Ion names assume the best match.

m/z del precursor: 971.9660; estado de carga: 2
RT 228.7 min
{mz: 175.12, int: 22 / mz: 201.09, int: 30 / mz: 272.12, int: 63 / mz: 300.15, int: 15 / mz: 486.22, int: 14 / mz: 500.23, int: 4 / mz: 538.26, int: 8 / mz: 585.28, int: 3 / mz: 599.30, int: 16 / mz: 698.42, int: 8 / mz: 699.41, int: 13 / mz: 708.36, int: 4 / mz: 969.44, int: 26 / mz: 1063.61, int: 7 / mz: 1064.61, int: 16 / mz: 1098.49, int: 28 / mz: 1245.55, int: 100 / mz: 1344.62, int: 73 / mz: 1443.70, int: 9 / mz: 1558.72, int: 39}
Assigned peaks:
175.12,y1 +R
538.26,y4 +FTD
708.36,y6 +GL
969.44,y8 +C[Carbamidomethyl]T
1098.49,y9 +E
1245.55,y10 +F
1344.62,y11 +V
1443.70,y12 +V
1558.72,y13 +D
201.09,b2 +AE
272.12,b3 +A
500.23,b5 +ID
599.30,b6 +V
300.15,int AID
Peptide: AEAIDVVFEC[Carbamidomethyl]TGLFTDR
Chance of being right: 0.99
Modifications: carbamidomethylation on C10
Chemical formula: C85H131N21O29S
Monoisotopic mass: 1941.9142 Da
Error: +1.7 ppm
Intensity explained: 88%

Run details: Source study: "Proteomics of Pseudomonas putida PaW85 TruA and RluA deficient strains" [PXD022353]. The origin of the sample is Pseudomonas putida KT2440. Sample conditions: strain: PaW85 (KT2440 isogenic); material: whole cells; genotype: wild type; medium: M9 glucose + casamino acids; time: mid-log phase. The sample was digested using trypsin. These spectra were measured on LTQ Orbitrap XL.